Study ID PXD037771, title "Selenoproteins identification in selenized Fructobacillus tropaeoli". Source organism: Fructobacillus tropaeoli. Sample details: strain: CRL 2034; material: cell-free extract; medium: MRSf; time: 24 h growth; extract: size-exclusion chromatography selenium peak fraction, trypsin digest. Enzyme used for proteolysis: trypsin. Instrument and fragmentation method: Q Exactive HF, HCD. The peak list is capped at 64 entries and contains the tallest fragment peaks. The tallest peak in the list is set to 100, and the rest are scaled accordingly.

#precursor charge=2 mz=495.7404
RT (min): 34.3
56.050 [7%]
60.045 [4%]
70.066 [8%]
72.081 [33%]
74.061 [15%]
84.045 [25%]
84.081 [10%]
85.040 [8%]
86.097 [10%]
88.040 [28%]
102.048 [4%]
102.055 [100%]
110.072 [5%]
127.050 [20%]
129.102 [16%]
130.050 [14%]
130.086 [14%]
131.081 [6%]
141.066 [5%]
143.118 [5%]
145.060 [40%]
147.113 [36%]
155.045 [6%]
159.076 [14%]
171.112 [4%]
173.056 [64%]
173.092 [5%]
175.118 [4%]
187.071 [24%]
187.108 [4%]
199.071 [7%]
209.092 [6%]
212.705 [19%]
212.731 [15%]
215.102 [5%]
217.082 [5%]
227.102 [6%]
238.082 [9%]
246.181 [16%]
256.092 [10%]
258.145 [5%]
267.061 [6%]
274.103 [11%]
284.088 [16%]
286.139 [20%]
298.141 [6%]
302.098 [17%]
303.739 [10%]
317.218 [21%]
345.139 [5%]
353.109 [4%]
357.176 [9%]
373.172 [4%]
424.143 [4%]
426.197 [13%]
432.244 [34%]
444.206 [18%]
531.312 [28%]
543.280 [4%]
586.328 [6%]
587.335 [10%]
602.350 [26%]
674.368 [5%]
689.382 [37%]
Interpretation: N(deam)GESAVDAVK
Confidence in the match: 98%
Chemical formula: C40H67N11O18
Intensity explained: 74%
Protein: Exopolysaccharide export protein/domain GumC/Wzc1 (GumC) (R53137_KAKDMLNK_00104, A0ABN9YNG7)
Peak assignments:
imm(S): 60.045
imm(V): 72.081
imm(E-H2O): 84.045
imm(K-NH3): 84.081
a1: 88.040
imm(E): 102.055
y1-H2O: 129.102
y1-NH3: 130.086
int. SA-CO: 131.081
int. SA-H2O: 141.066
int. AV-CO: 143.118
a2: 145.060
y1: 147.113
b2-H2O: 155.045
int. SA: 159.076
int. AV: 171.112
b2: 173.056
int. GE: 187.071
int. VD-CO: 187.108
int. ES-H2O: 199.071
int. VD: 215.102
int. ES: 217.082
y2: 246.181
int. SAV: 258.145
a3: 274.103
b3-H2O: 284.088
int. AVD: 286.139
b3: 302.098
y3: 317.218
int. GESA: 345.139
int. AVDA: 357.176
int. SAVD: 373.172
y4: 432.244
y5: 531.312
y6: 602.350
y7: 689.382